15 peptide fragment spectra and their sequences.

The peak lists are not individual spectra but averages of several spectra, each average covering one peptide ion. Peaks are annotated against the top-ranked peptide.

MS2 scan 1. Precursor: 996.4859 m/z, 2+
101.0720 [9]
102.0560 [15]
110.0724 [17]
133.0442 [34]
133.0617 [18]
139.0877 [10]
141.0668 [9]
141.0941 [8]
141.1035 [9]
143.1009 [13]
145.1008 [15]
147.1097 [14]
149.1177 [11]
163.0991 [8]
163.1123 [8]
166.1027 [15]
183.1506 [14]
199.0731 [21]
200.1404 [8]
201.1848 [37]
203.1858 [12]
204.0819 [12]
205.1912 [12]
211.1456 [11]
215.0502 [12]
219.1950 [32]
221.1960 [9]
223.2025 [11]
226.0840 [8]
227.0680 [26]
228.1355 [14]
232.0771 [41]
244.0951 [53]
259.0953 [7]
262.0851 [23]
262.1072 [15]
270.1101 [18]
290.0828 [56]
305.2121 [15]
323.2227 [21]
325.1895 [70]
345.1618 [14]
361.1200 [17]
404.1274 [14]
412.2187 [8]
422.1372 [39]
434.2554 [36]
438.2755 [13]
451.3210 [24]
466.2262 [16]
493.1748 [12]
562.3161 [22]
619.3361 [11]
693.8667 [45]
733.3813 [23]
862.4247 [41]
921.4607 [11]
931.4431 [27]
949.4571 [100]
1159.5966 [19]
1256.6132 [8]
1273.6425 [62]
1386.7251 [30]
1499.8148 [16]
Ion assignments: 133.06 [y1 +N], 262.11 [y2 +E], 422.14 [y3 +C[+57.0215]], 493.17 [y4 +A], 434.26 [b1 +[+304.2054]-E], 562.32 [b2 +Q], 619.34 [b3 +G], 733.38 [b4 +N], 862.42 [b5 +E], 949.46 [b6 +S], 1159.60 [b8 +PL], 1273.64 [b9 +N], 1386.73 [b10 +I], 1499.81 [b11 +I], 244.10 [y2-18], 404.13 [y3-18], 931.44 [b6-18], 1256.61 [b9-17], 921.46 [a6], 325.19 [PLN internal], 345.16 [IAC[+57.0215] internal], 361.12 [AC[+57.0215]E internal], 412.22 [SPLN internal], 438.28 [PLNI internal], 101.07 [imm Q], 102.06 [imm E], 133.04 [imm C(cam)], 305.21 [tag ion]
Candidates:
- [+304.2054]-EQGNESPLNIIAC[+57.0215]EN - 0.99
Protein: Mannitol-1-phosphate 5-dehydrogenase (mtlD, P09424)
Stretches of unproven order: P7-L8

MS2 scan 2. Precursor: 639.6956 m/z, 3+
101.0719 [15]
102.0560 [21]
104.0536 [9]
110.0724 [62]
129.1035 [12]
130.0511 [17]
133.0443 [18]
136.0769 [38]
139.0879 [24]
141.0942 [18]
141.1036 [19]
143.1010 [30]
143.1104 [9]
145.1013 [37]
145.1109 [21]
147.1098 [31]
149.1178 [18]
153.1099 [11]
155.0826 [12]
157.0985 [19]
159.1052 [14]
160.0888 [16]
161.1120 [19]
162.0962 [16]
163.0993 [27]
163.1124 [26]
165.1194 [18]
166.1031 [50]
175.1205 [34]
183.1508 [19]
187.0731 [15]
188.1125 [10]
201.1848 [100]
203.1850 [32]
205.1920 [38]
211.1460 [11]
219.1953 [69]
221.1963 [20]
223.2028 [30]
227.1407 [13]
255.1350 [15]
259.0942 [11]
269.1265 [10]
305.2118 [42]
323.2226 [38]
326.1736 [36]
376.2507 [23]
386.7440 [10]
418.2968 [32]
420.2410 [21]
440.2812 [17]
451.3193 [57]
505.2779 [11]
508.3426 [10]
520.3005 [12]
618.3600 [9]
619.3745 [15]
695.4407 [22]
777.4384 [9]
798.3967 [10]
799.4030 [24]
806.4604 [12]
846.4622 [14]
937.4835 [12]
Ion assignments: 451.32 [y1 +K[+304.2054]], 695.44 [y3 +PF], 376.25 [b1 +[+304.2054]-A], 520.30 [b3 +SG], 619.37 [b4 +V], 777.44 [b6 +SA], 937.48 [b7 +C[+57.0215]], 133.04 [imm C(cam)], 305.21 [tag ion]
Candidates:
- [+304.2054]-ASGVSAC[+57.0215]LATPFK[+304.2054] - 0.90
Protein: 3-oxoacyl-[acyl-carrier-protein] synthase 1 (fabB, P0A953)
Stretches of unproven order: S2-G3, S5-A6, L8-T10, P11-F12

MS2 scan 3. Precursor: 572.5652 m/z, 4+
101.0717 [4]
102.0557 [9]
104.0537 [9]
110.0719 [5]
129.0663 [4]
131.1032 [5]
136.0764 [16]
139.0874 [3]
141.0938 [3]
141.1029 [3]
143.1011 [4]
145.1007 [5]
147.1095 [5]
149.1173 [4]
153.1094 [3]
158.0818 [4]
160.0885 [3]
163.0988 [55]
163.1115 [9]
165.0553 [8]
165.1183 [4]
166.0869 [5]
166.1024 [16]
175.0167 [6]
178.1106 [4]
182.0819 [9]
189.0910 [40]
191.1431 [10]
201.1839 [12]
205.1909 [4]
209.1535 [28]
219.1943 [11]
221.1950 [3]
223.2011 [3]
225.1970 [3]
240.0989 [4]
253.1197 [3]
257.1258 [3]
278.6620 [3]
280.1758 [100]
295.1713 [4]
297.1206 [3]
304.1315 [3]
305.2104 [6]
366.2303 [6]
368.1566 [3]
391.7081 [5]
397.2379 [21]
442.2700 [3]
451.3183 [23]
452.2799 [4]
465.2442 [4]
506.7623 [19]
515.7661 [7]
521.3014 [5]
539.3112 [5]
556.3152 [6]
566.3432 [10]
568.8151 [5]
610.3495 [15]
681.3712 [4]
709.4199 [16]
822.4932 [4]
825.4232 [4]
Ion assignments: 451.32 [y1 +K[+304.2054]], 566.34 [y2 +D], 681.37 [y3 +D], 825.42 [y5 +GS], 452.28 [b1 +[+304.2054]-F], 539.31 [b2 +S], 610.35 [b3 +A], 709.42 [b4 +V], 822.49 [b5 +L], 521.30 [b2-18], 101.07 [imm Q], 102.06 [imm E], 305.21 [tag ion]
Candidates:
- [+304.2054]-FSAVLEQGAIAAGSDDK[+304.2054] - 0.90
Protein: Putative NAD(P)H nitroreductase YdjA (ydjA, P0ACY1)
Stretches of unproven order: E6-A12, G13-S14

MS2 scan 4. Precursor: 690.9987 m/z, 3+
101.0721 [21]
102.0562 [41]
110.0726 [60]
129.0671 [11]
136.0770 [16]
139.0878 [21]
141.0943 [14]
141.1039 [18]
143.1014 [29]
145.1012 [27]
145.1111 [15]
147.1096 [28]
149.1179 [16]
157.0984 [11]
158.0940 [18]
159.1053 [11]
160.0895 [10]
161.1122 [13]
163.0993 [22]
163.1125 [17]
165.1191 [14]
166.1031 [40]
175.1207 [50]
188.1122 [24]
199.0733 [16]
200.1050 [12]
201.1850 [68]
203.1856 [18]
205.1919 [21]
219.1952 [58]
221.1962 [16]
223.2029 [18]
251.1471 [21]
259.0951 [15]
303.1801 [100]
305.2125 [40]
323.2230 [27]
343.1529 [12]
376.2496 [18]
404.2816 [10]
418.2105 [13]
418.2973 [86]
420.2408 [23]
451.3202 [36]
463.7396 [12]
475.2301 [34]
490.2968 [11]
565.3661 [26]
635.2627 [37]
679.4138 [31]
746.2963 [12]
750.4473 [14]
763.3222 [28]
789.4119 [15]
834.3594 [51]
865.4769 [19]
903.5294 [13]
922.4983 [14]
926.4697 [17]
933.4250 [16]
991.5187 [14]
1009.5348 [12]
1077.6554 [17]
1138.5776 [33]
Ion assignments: 175.12 [y1 +R], 303.18 [y3 +GA], 418.21 [y4 +N[+0.9840]], 475.23 [y5 +G], 635.26 [y6 +C[+57.0215]], 763.32 [y7 +Q], 834.36 [y8 +A], 933.43 [y9 +V], 418.30 [b1 +[+304.2054]-I], 565.37 [b2 +F], 679.41 [b3 +N], 750.45 [b4 +A], 865.48 [b5 +D], 922.50 [b6 +G], 1009.53 [b7 +S], 1138.58 [b8 +E], 158.09 [y1-17], 746.30 [y7-17], 991.52 [b7-18], 101.07 [imm Q], 102.06 [imm E], 305.21 [tag ion]
Candidates:
- [+304.2054]-IFNADGSEVAQC[+57.0215]GN[+0.9840]GAR - 0.99
Protein: Diaminopimelate epimerase (dapF, P0A6K1)
Stretches of unproven order: G15-A16

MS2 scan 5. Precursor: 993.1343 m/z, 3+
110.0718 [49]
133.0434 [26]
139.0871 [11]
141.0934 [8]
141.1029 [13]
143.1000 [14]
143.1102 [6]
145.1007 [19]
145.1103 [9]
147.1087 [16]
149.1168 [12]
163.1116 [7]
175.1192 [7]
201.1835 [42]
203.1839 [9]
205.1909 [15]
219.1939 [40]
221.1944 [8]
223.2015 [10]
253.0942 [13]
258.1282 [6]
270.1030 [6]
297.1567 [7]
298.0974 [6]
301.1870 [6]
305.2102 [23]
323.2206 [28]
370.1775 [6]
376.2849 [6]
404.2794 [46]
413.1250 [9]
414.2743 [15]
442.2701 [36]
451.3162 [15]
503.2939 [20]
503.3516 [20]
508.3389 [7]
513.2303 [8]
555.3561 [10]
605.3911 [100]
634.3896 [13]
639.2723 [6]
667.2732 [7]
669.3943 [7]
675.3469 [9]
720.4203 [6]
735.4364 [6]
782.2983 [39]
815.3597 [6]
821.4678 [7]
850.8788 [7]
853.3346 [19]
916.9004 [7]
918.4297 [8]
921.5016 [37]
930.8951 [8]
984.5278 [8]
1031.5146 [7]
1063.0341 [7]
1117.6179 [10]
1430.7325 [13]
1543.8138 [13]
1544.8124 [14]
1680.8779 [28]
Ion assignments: 451.32 [y1 +K[+304.2054]], 508.34 [y2 +G], 605.39 [y3 +P], 720.42 [y4 +D], 821.47 [y5 +T], 1117.62 [y8 +PAQ], 815.36 [b11^2+], 850.88 [b12^2+ +A], 930.90 [b13^2+ +C[+57.0215]], 297.16 [PAQ internal], 413.13 [C[+57.0215]HD internal], 513.23 [PAQTD internal], 110.07 [imm H], 133.04 [imm C(cam)], 305.21 [tag ion]
Candidates:
- [+304.2054]-C[+39.9949]LLC[+57.0215]HDAPC[+57.0215]SQAC[+57.0215]PAQTDPGK[+304.2054] - 0.90
Protein: NAD-dependent dihydropyrimidine dehydrogenase subunit PreT (preT, P76440)
Stretches of unproven order: C1-Q11, P14-Q16

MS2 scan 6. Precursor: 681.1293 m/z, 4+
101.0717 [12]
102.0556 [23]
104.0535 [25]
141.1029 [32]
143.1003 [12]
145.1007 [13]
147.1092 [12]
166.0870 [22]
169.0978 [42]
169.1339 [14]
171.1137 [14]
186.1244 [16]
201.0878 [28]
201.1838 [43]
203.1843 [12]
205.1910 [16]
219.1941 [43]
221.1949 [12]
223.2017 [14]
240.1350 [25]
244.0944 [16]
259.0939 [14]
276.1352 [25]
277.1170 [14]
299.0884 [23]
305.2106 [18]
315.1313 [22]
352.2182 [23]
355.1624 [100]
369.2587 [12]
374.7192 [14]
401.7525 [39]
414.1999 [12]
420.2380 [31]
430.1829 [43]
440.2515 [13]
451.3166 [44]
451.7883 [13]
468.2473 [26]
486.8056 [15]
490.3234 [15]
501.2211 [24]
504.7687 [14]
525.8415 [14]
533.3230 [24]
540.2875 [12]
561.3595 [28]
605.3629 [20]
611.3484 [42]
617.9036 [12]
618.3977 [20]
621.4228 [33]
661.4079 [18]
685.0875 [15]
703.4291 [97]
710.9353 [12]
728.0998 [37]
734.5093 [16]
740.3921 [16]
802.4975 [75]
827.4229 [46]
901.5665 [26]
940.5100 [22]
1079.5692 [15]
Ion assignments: 451.32 [y1 +K[+304.2054]], 611.35 [y2 +C[+57.0215]], 740.39 [y3 +E], 827.42 [y4 +S], 940.51 [y5 +L], 420.24 [b1 +[+304.2054]-D], 533.32 [b2 +I], 703.43 [b4 +AV], 802.50 [b5 +V], 901.57 [b6 +V], 240.14 [PAA internal], 315.13 [AEN internal], 355.16 [PAAD internal], 414.20 [VAEN internal], 468.25 [PAADI internal], 102.06 [imm E], 305.21 [tag ion]
Candidates:
- [+304.2054]-DIAVVVAENVPAADILSEC[+57.0215]K[+304.2054] - 0.99
Protein: Phenylalanine--tRNA ligase beta subunit (pheT, P07395)
Stretches of unproven order: A3-V4, A7-I15

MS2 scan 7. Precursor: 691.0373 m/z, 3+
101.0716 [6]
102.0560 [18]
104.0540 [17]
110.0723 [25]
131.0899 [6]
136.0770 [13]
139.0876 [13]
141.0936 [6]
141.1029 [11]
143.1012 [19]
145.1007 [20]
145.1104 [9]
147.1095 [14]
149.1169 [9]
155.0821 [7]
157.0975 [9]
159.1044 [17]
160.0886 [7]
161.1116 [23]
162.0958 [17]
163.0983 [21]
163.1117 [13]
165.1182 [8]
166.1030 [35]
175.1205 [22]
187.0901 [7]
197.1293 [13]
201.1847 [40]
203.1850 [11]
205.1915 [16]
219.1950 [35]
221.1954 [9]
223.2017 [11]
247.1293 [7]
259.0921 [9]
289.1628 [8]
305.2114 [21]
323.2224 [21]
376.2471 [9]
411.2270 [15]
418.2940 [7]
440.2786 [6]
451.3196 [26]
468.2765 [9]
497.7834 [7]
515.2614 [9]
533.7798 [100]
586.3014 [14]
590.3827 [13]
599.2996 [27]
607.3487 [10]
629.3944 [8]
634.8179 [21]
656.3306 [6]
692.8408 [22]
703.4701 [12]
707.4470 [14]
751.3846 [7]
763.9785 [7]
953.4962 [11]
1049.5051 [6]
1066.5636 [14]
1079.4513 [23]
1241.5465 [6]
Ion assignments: 175.12 [y1 +R], 289.16 [y2 +N], 515.26 [y4 +PE], 586.30 [y5 +A], 376.25 [b1 +[+304.2054]-A], 590.38 [b3 +TL], 703.47 [b4 +I], 102.06 [imm E], 305.21 [tag ion]
Candidates:
- [+304.2054]-ATLIVEDDGPGIAPENR - 0.90
Protein: Sensor protein RstB (rstB, P18392)
Stretches of unproven order: T2-L3, V5-I12, P14-E15

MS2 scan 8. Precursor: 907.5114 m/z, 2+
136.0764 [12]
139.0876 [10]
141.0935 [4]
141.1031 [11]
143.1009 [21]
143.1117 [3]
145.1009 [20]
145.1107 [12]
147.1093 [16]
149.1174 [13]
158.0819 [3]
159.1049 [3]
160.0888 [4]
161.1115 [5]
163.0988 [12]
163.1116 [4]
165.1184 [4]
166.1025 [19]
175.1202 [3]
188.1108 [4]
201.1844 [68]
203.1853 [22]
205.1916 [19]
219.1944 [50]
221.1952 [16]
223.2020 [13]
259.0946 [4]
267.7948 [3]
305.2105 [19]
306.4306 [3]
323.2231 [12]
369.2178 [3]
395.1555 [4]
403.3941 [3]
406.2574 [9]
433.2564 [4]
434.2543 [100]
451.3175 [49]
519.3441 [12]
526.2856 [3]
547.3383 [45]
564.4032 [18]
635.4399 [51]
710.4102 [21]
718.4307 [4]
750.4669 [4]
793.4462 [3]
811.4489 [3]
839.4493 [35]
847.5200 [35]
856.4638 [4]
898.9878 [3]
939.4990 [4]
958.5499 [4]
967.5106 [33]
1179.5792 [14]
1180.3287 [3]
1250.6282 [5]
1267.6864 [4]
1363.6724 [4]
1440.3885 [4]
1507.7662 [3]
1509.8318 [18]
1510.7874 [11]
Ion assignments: 451.32 [y1 +K[+304.2054]], 564.40 [y2 +I], 635.44 [y3 +A], 750.47 [y4 +N[+0.9840]], 847.52 [y5 +P], 1267.69 [y8 +YEQ], 434.25 [b1 +[+304.2054]-E], 547.34 [b2 +I], 710.41 [b3 +Y], 839.45 [b4 +E], 967.51 [b5 +Q], 1179.58 [b7 +PN[+0.9840]], 1250.63 [b8 +A], 958.55 [y6-17], 406.26 [a1], 519.34 [a2], 811.45 [a4], 939.50 [a5], 898.99 [precursor-17^2+], 136.08 [imm Y], 305.21 [tag ion]
Candidates:
- [+304.2054]-EIYEQPN[+0.9840]AIK[+304.2054] - 0.99
Protein: Glutamine--fructose-6-phosphate aminotransferase [isomerizing] (glmS, P17169)
Stretches of unproven order: none

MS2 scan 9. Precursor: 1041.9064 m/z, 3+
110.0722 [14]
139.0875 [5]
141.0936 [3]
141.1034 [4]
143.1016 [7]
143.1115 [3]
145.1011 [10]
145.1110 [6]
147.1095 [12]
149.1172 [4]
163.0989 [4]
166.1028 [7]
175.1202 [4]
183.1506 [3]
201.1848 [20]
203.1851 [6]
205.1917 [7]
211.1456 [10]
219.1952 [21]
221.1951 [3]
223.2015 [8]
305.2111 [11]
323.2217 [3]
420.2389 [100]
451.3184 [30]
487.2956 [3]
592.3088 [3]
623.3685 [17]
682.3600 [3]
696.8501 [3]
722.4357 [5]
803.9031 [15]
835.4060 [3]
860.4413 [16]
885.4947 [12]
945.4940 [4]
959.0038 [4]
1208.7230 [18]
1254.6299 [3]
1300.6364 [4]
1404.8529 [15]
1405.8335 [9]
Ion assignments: 451.32 [y1 +K[+304.2054]], 623.37 [y3 +GD], 722.44 [y4 +V], 885.49 [y5 +Y], 1208.72 [y8 +PLI], 1404.85 [y10 +PV], 420.24 [b1 +[+304.2054]-D], 945.49 [b7], 592.31 [b9^2+ +HT], 1254.63 [b10 +A], 803.90 [b13^2+ +HTN], 860.44 [b14^2+ +L], 183.15 [LP-28 internal], 211.15 [LP internal], 487.30 [PLIY internal], 110.07 [imm H], 305.21 [tag ion], 1405.83 [y10 isotope]
Candidates:
- [+304.2054]-DPATGQAHTAHTNLPVPLIYVGDK[+304.2054] - 0.90
Protein: 2,3-bisphosphoglycerate-independent phosphoglycerate mutase (gpmI, P37689)
Stretches of unproven order: P2-A7, H8-T9, H11-N13, P15-V16, P17-I19, G22-D23

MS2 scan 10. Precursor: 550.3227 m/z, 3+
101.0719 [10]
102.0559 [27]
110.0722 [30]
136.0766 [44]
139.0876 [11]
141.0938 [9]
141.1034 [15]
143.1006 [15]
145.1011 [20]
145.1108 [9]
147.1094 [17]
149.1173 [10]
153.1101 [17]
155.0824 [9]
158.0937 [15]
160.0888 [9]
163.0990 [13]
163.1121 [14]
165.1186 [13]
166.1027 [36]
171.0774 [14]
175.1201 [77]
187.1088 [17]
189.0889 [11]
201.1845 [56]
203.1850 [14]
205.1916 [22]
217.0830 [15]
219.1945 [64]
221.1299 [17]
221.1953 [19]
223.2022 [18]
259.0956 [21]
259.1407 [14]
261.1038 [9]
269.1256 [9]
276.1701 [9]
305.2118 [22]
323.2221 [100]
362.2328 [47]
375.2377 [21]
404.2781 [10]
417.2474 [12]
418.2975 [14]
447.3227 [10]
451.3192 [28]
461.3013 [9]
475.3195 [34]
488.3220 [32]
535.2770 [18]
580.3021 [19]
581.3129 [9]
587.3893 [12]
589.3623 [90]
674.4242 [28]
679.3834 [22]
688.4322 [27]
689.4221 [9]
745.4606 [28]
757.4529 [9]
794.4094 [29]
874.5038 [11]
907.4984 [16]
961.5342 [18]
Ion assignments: 175.12 [y1 +R], 276.17 [y2 +T], 375.24 [y3 +V], 488.32 [y4 +L], 587.39 [y5 +V], 674.42 [y6 +S], 745.46 [y7 +A], 874.50 [y8 +E], 961.53 [y9 +S], 362.23 [b1 +[+304.2054]-G], 475.32 [b2 +L], 589.36 [b3 +N], 688.43 [b4 +V], 158.09 [y1-17], 259.14 [y2-17], 757.45 [b5-18], 447.32 [a2], 102.06 [imm E], 305.21 [tag ion]
Candidates:
- [+304.2054]-GLNVSEASVLVTR - 0.99
Protein: UPF0294 protein YafD (yafD, P0A8U2)
Stretches of unproven order: none

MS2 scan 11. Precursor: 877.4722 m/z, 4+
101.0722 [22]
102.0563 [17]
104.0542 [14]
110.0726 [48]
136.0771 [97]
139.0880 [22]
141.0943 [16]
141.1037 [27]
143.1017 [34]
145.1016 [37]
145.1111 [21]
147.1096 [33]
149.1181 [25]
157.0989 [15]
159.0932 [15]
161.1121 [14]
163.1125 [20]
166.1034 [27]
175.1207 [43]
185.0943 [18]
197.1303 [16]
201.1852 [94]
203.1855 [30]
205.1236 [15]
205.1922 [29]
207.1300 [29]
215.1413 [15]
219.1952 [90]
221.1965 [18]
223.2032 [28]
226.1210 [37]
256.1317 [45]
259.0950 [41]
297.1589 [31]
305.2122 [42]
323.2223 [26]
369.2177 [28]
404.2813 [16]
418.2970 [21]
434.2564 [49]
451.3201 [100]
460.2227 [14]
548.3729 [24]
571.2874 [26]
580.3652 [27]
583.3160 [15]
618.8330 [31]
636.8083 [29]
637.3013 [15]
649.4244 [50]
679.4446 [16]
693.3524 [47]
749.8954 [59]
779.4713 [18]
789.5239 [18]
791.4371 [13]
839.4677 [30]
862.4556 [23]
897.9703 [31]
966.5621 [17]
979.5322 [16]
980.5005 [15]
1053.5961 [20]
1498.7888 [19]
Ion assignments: 451.32 [y1 +K[+304.2054]], 580.37 [y2 +E], 679.44 [y3 +V], 839.47 [y4 +C[+57.0215]], 1053.60 [y6 +TL], 434.26 [b1 +[+304.2054]-E], 571.29 [b7^2+], 636.81 [b8^2+ +M], 693.35 [b9^2+ +L], 1498.79 [b10 +L], 749.90 [b10^2+], 862.46 [b12^2+ +PQ], 897.97 [b13^2+ +A], 297.16 [PQA internal], 460.22 [PQAY internal], 101.07 [imm Q], 102.06 [imm E], 104.05 [imm M], 110.07 [imm H], 136.08 [imm Y], 305.21 [tag ion], 637.30 [b8^2+ isotope]
Candidates:
- [+304.2054]-EPIAEC[+57.0215]HMLLPQAYLGNVITLC[+57.0215]VEK[+304.2054] - 0.99
Protein: Elongation factor 4 (lepA, P60785)
Stretches of unproven order: P2-H7, P11-Q12, Y14-I19, T20-L21

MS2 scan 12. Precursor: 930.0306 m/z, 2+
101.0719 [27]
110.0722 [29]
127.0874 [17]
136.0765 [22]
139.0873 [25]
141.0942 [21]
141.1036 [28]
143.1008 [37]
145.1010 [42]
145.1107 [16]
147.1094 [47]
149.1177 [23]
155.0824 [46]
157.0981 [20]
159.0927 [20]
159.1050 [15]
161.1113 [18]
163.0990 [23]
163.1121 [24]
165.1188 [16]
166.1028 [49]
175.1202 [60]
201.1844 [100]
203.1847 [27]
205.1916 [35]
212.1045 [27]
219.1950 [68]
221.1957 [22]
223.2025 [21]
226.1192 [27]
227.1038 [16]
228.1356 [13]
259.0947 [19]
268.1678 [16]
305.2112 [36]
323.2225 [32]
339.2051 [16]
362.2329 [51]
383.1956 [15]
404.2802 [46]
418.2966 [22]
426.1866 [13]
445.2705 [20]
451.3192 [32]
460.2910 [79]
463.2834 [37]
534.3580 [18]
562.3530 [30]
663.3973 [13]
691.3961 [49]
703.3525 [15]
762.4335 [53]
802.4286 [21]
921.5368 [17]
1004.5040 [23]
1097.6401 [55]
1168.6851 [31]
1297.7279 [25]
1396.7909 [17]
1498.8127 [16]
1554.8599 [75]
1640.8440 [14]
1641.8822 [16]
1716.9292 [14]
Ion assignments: 175.12 [y1 +R], 460.29 [y4 +ITA], 1097.64 [y10], 1168.69 [y11 +A], 1297.73 [y12 +E], 1396.79 [y13 +V], 362.23 [b1 +[+304.2054]-G], 463.28 [b2 +T], 562.35 [b3 +V], 691.40 [b4 +E], 762.43 [b5 +A], 445.27 [b2-18], 534.36 [a3], 663.40 [a4], 339.21 [PQL internal], 101.07 [imm Q], 305.21 [tag ion]
Candidates:
- [+304.2054]-GTVEAPQLLADITAR - 0.99
Protein: Translocation and assembly module subunit TamB (tamB, P39321)
Stretches of unproven order: P6-D11, I12-A14

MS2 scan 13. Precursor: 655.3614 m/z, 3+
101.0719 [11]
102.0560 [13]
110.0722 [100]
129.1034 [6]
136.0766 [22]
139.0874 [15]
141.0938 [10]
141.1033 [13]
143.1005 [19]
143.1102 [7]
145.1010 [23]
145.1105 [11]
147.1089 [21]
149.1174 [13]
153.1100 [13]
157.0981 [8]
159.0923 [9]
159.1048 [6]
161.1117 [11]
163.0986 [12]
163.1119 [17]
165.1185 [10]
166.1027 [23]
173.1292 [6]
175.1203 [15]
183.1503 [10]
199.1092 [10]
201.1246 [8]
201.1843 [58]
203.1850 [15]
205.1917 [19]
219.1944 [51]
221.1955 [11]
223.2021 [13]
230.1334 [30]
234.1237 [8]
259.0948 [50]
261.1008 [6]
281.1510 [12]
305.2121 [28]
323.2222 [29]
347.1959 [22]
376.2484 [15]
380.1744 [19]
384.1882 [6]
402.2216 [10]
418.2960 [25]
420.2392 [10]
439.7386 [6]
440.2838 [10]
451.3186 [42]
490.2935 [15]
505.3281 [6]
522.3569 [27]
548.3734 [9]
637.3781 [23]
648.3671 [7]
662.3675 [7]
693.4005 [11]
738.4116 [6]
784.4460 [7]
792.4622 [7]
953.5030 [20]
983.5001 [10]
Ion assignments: 451.32 [y1 +K[+304.2054]], 522.36 [y2 +A], 784.45 [y4 +FD], 376.25 [b1 +[+304.2054]-A], 490.29 [b3 +GG], 738.41 [b5 +FT], 953.50 [b8 +TGG], 505.33 [y2-17], 305.21 [tag ion]
Candidates:
- [+304.2054]-AGGFTTGGLNFDAK[+304.2054] - 0.90
Protein: Xylose isomerase (xylA, P00944)
Stretches of unproven order: F4-T5, T6-G8, L9-N10, F11-D12

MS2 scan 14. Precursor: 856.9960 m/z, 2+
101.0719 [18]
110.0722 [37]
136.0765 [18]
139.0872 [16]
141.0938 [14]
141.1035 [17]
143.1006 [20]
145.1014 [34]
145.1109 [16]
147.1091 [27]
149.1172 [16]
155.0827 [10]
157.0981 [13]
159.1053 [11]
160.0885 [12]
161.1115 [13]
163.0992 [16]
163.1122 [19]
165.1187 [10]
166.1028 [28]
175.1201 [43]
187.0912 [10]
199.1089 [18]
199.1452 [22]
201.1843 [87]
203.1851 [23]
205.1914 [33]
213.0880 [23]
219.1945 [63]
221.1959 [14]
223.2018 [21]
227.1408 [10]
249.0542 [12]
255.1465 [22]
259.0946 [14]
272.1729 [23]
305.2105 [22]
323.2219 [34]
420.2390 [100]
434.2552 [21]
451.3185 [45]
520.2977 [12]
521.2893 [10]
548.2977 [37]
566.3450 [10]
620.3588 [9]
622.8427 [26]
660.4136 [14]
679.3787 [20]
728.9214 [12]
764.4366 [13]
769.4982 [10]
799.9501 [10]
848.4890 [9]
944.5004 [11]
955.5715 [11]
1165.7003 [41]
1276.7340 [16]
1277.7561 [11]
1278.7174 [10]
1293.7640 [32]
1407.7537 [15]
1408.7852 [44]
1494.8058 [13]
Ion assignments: 175.12 [y1 +R], 272.17 [y2 +P], 769.50 [y7], 955.57 [y9 +GE], 1165.70 [y11 +PL], 1293.76 [y12 +Q], 420.24 [b1 +[+304.2054]-D], 548.30 [b2 +Q], 944.50 [b6], 255.15 [y2-17], 1276.73 [y12-17], 520.30 [a2], 848.49 [precursor-17^2+], 101.07 [imm Q], 305.21 [tag ion], 1277.76 [y12-17 isotope]
Candidates:
- [+304.2054]-DQPLGELALSIPR - 0.99
Protein: Iron-sulfur cluster repair protein YtfE (ytfE, P69506)
Stretches of unproven order: P3-L4, G5-E6, L7-I11

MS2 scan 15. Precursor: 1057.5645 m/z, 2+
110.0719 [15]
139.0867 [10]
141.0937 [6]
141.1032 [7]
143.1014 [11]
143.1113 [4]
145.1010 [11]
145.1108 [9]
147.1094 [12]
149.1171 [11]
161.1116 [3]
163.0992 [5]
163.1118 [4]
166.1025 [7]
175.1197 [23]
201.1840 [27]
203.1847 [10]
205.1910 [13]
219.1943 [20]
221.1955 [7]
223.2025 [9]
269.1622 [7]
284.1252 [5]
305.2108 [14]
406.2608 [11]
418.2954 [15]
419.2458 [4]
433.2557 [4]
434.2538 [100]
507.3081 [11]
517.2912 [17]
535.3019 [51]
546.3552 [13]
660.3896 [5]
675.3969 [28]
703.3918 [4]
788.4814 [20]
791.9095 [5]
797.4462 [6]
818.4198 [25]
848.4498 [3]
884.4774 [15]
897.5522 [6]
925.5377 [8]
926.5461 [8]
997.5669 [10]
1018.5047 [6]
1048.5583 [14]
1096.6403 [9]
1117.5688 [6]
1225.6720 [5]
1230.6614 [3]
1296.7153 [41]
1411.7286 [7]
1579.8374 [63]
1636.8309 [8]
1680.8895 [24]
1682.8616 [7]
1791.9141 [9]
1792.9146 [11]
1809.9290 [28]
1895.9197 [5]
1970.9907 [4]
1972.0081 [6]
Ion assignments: 175.12 [y1 +R], 419.25 [y3 +ML], 660.39 [y5 +QL], 797.45 [y6 +H], 884.48 [y7 +S], 997.57 [y8 +I], 1096.64 [y9 +V], 1225.67 [y10 +E], 1296.72 [y11 +A], 1411.73 [y12 +D], 1579.84 [y14 +PA], 1680.89 [y15 +T], 434.25 [b1 +[+304.2054]-E], 535.30 [b2 +T], 703.39 [b4 +PA], 818.42 [b5 +D], 1018.50 [b7 +AE], 1117.57 [b8 +V], 1230.66 [b9 +I], 791.91 [b12^2+ +SHQ], 848.45 [b13^2+ +L], 517.29 [b2-18], 1809.93 [b14-17], 406.26 [a1], 507.31 [a2], 675.40 [a4], 1048.56 [precursor-18^2+], 284.13 [PAD internal], 110.07 [imm H], 305.21 [tag ion]
Candidates:
- [+304.2054]-ETPADAEVISHQLMLR - 0.99
Protein: Proline--tRNA ligase (proS, P16659)
Stretches of unproven order: P3-A4, M14-L15

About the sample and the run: The biological source of the sample is Escherichia coli. Fragmentation was carried out by HCD.